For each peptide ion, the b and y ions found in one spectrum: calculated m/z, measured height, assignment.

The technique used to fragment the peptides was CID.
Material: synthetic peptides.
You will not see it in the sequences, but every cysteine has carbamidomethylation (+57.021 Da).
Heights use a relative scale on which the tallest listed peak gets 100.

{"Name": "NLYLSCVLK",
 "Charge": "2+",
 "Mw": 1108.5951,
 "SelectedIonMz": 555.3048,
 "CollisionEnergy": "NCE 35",
 "msms": [[228.134, 20, "b_2"], [260.152, 6, "y_4++"], [260.197, 6, "y_2"], [359.265, 2, "y_3"], [360.210, 1, "y_6++"], [391.198, 40, "b_3"], [441.741, 8, "y_7++"], [498.283, 7, "y_8++"], [504.282, 29, "b_4"], [519.296, 10, "y_4"], [591.314, 4, "b_5"], [606.328, 30, "y_5"], [719.412, 54, "y_6"], [751.344, 1, "b_6"], [850.413, 7, "b_7"], [882.475, 100, "y_7"], [963.497, 16, "b_8"], [995.559, 1, "y_8"]]}

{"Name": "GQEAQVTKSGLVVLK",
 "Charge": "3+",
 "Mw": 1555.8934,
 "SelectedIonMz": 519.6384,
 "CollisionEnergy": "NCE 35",
 "msms": [[147.113, 1, "y_1"], [180.136, 1, "y_3++"], [186.087, 12, "b_2"], [229.670, 1, "y_4++"], [260.197, 1, "y_2"], [286.213, 1, "y_5++"], [315.130, 5, "b_3"], [358.239, 1, "y_7++"], [359.265, 3, "y_3"], [386.167, 2, "b_4"], [421.722, 2, "b_8++"], [422.287, 8, "y_8++"], [458.334, 4, "y_4"], [465.238, 3, "b_9++"], [472.811, 8, "y_9++"], [493.749, 2, "b_10++"], [514.226, 1, "b_5"], [522.345, 2, "y_10++"], [550.291, 2, "b_11++"], [571.418, 4, "y_5"], [586.374, 8, "y_11++"], [599.825, 1, "b_12++"], [613.294, 3, "b_6"], [621.893, 25, "y_12++"], [628.439, 5, "y_6"], [649.359, 2, "b_13++"], [686.414, 100, "y_13++"], [705.901, 3, "b_14++"], [714.342, 3, "b_7"], [715.471, 14, "y_7"], [750.443, 1, "y_14++"], [842.437, 1, "b_8"], [843.566, 1, "y_8"], [929.469, 1, "b_9"], [944.614, 1, "y_9"], [986.490, 1, "b_10"], [1043.682, 1, "y_10"], [1099.574, 1, "b_11"]]}

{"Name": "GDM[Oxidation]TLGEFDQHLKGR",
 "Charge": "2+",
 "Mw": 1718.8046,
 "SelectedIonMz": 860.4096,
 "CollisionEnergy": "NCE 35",
 "msms": [[320.091, 3, "b_3"], [360.235, 14, "y_3"], [421.139, 3, "b_4"], [427.236, 1, "y_7++"], [473.319, 14, "y_4"], [500.770, 2, "y_8++"], [534.223, 6, "b_5"], [565.291, 3, "y_9++"], [591.244, 2, "b_6"], [593.802, 10, "y_10++"], [610.378, 21, "y_5"], [624.253, 1, "b_11++"], [650.344, 12, "y_11++"], [680.796, 3, "b_12++"], [700.868, 16, "y_12++"], [720.287, 13, "b_7"], [738.437, 85, "y_6"], [744.843, 3, "b_13++"], [773.354, 4, "b_14++"], [774.385, 100, "y_13++"], [853.464, 16, "y_7"], [867.355, 2, "b_8"], [982.382, 13, "b_9"], [1000.532, 37, "y_8"], [1110.441, 3, "b_10"], [1129.575, 14, "y_9"], [1186.596, 70, "y_10"], [1247.500, 7, "b_11"], [1299.680, 7, "y_11"], [1360.584, 13, "b_12"], [1400.728, 2, "y_12"], [1488.679, 12, "b_13"], [1545.700, 3, "b_14"], [1547.763, 1, "y_13"]]}

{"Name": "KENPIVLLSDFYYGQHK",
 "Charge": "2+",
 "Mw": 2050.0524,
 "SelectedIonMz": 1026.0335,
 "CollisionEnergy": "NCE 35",
 "msms": [[372.188, 8, "b_3"], [412.230, 3, "y_3"], [454.284, 5, "b_8++"], [469.241, 36, "b_4"], [469.252, 36, "y_4"], [529.241, 4, "y_8++"], [555.314, 5, "b_10++"], [582.325, 14, "b_5"], [629.299, 3, "y_10++"], [632.315, 19, "y_5"], [681.393, 50, "b_6"], [710.380, 2, "b_12++"], [735.375, 4, "y_12++"], [794.477, 46, "b_7"], [795.378, 36, "y_6"], [820.422, 4, "b_14++"], [840.443, 21, "y_14++"], [884.451, 7, "b_15++"], [907.561, 52, "b_8"], [942.447, 69, "y_7"], [961.986, 100, "y_16++"], [994.593, 41, "b_9"], [1057.474, 30, "y_8"], [1109.620, 56, "b_10"], [1144.506, 95, "y_9"], [1256.688, 10, "b_11"], [1257.590, 91, "y_10"], [1370.674, 85, "y_11"], [1419.752, 15, "b_12"], [1469.742, 34, "y_12"], [1582.815, 15, "b_13"], [1582.826, 15, "y_13"], [1639.837, 5, "b_14"], [1679.879, 28, "y_14"], [1767.895, 15, "b_15"], [1793.922, 3, "y_15"], [1904.954, 2, "b_16"], [1922.965, 1, "y_16"]]}

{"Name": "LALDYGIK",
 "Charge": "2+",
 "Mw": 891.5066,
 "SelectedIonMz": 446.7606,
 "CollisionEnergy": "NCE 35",
 "msms": [[147.113, 1, "y_1"], [185.128, 24, "b_2"], [260.197, 1, "y_2"], [298.158, 2, "y_5++"], [298.213, 2, "b_3"], [317.218, 1, "y_3"], [354.700, 4, "y_6++"], [390.219, 1, "y_7++"], [413.239, 4, "b_4"], [480.282, 6, "y_4"], [576.303, 1, "b_5"], [595.309, 13, "y_5"], [633.324, 1, "b_6"], [708.393, 100, "y_6"], [746.408, 2, "b_7"], [779.430, 14, "y_7"]]}

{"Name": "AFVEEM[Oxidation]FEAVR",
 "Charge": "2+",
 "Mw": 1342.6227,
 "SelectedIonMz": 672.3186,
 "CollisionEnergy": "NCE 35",
 "msms": [[219.113, 12, "b_2"], [274.187, 12, "y_2"], [311.171, 1, "y_5++"], [318.181, 13, "b_3"], [345.224, 30, "y_3"], [384.689, 1, "y_6++"], [447.224, 11, "b_4"], [449.210, 2, "y_7++"], [474.267, 20, "y_4"], [513.732, 4, "y_8++"], [563.266, 100, "y_9++"], [576.266, 9, "b_5"], [621.336, 26, "y_5"], [636.800, 11, "y_10++"], [723.302, 15, "b_6"], [768.371, 29, "y_6"], [870.370, 14, "b_7"], [897.413, 50, "y_7"], [999.413, 30, "b_8"], [1026.456, 69, "y_8"], [1070.450, 19, "b_9"], [1125.525, 27, "y_9"], [1169.518, 51, "b_10"], [1272.593, 1, "y_10"]]}

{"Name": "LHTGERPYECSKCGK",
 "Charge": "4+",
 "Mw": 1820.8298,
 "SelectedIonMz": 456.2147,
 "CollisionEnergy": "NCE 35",
 "msms": [[147.113, 1, "y_1"], [176.603, 1, "b_3++"], [182.586, 1, "y_3++"], [204.134, 1, "y_2"], [205.113, 2, "b_4++"], [232.126, 1, "b_6+++"], [246.634, 1, "y_4++"], [247.112, 1, "y_6+++"], [251.150, 37, "b_2"], [264.477, 1, "b_7+++"], [269.635, 1, "b_5++"], [290.127, 3, "y_7+++"], [290.150, 3, "y_5++"], [344.481, 1, "y_8+++"], [347.685, 2, "b_6++"], [352.198, 3, "b_3"], [361.845, 2, "b_9+++"], [364.165, 4, "y_3"], [409.219, 1, "b_4"], [415.189, 1, "b_10+++"], [434.686, 2, "y_7++"], [444.200, 4, "b_11+++"], [477.743, 1, "b_8++"], [486.898, 1, "b_12+++"], [492.260, 2, "y_4"], [516.218, 1, "y_8++"], [538.262, 1, "b_5"], [540.242, 2, "b_13+++"], [542.265, 5, "b_9++"], [559.249, 14, "b_14+++"], [564.744, 100, "y_9++"], [570.256, 30, "y_14+++"], [579.292, 4, "y_5"], [622.280, 1, "b_10++"], [642.795, 1, "y_10++"], [665.796, 1, "b_11++"], [694.363, 1, "b_6"], [707.316, 1, "y_11++"], [729.843, 1, "b_12++"], [735.827, 6, "y_12++"], [739.323, 2, "y_6"], [786.351, 1, "y_13++"], [791.416, 3, "b_7"], [854.880, 1, "y_14++"], [868.365, 1, "y_7"], [954.479, 1, "b_8"], [1031.428, 1, "y_8"], [1083.522, 1, "b_9"], [1128.481, 1, "y_9"]]}

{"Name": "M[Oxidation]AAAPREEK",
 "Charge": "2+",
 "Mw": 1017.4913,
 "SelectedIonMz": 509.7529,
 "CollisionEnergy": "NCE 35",
 "msms": [[147.113, 7, "y_1"], [219.080, 35, "b_2"], [276.155, 44, "y_2"], [281.153, 4, "y_4++"], [290.117, 35, "b_3"], [307.658, 3, "b_6++"], [361.154, 24, "b_4"], [365.198, 8, "y_6++"], [372.179, 8, "b_7++"], [400.717, 29, "y_7++"], [405.198, 15, "y_3"], [436.235, 26, "y_8++"], [436.700, 35, "b_8++"], [458.207, 13, "b_5"], [561.299, 18, "y_4"], [614.308, 16, "b_6"], [658.352, 80, "y_5"], [729.389, 67, "y_6"], [743.350, 100, "b_7"], [800.426, 57, "y_7"], [871.463, 18, "y_8"], [872.393, 31, "b_8"]]}

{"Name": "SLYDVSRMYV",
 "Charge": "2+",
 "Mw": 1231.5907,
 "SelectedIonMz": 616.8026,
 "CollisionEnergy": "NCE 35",
 "msms": [[201.123, 4, "b_2"], [281.150, 14, "y_2"], [328.165, 1, "y_5++"], [364.187, 3, "b_3"], [411.211, 3, "b_7++"], [412.190, 5, "y_3"], [435.213, 1, "y_7++"], [476.731, 11, "b_8++"], [479.214, 5, "b_4"], [516.745, 22, "y_8++"], [558.263, 100, "b_9++"], [568.291, 11, "y_4"], [573.287, 7, "y_9++"], [578.282, 10, "b_5"], [655.323, 18, "y_5"], [665.314, 3, "b_6"], [754.392, 7, "y_6"], [821.415, 14, "b_7"], [869.419, 8, "y_7"], [952.456, 48, "b_8"], [1032.482, 11, "y_8"], [1115.519, 11, "b_9"]]}

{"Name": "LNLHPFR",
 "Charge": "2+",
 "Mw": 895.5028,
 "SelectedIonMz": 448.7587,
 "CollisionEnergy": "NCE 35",
 "msms": [[175.119, 3, "y_1"], [228.134, 33, "b_2"], [278.653, 13, "y_4++"], [322.187, 2, "y_2"], [335.195, 27, "y_5++"], [341.218, 9, "b_3"], [392.217, 21, "y_6++"], [419.240, 100, "y_3"], [478.277, 37, "b_4"], [556.299, 57, "y_4"], [575.330, 1, "b_5"], [669.383, 28, "y_5"], [722.398, 3, "b_6"], [783.426, 2, "y_6"]]}

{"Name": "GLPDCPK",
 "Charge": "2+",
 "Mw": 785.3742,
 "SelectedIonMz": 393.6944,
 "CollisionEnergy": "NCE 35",
 "msms": [[147.113, 1, "y_1"], [171.113, 8, "b_2"], [244.166, 1, "y_2"], [260.115, 1, "y_4++"], [268.166, 1, "b_3"], [308.642, 100, "y_5++"], [365.184, 1, "y_6++"], [383.193, 1, "b_4"], [404.196, 1, "y_3"], [519.223, 1, "y_4"], [543.223, 1, "b_5"], [616.276, 28, "y_5"], [640.276, 1, "b_6"]]}

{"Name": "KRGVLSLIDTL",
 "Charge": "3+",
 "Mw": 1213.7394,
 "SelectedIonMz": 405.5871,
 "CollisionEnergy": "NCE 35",
 "msms": [[132.102, 5, "y_1"], [143.105, 1, "b_2++"], [221.150, 1, "b_4++"], [233.150, 2, "y_2"], [277.692, 1, "b_5++"], [285.203, 1, "b_2"], [321.208, 1, "b_6++"], [342.225, 1, "b_3"], [348.177, 1, "y_3"], [377.750, 3, "b_7++"], [434.292, 7, "b_8++"], [441.293, 1, "b_4"], [461.261, 1, "y_4"], [491.806, 10, "b_9++"], [542.330, 100, "b_10++"], [554.377, 1, "b_5"], [574.345, 1, "y_5"], [641.409, 1, "b_6"], [661.377, 1, "y_6"], [754.493, 1, "b_7"], [774.461, 1, "y_7"], [867.577, 1, "b_8"], [982.604, 1, "b_9"]]}

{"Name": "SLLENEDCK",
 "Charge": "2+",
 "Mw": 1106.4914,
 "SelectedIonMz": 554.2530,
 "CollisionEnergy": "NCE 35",
 "msms": [[201.123, 26, "b_2"], [276.110, 1, "y_4++"], [307.143, 14, "y_2"], [314.207, 15, "b_3"], [333.132, 1, "y_5++"], [397.653, 2, "y_6++"], [422.170, 19, "y_3"], [443.250, 15, "b_4"], [454.195, 80, "y_7++"], [510.737, 7, "y_8++"], [557.293, 1, "b_5"], [665.256, 53, "y_5"], [686.336, 6, "b_6"], [794.299, 69, "y_6"], [801.362, 11, "b_7"], [907.383, 100, "y_7"], [961.393, 5, "b_8"], [1020.467, 1, "y_8"]]}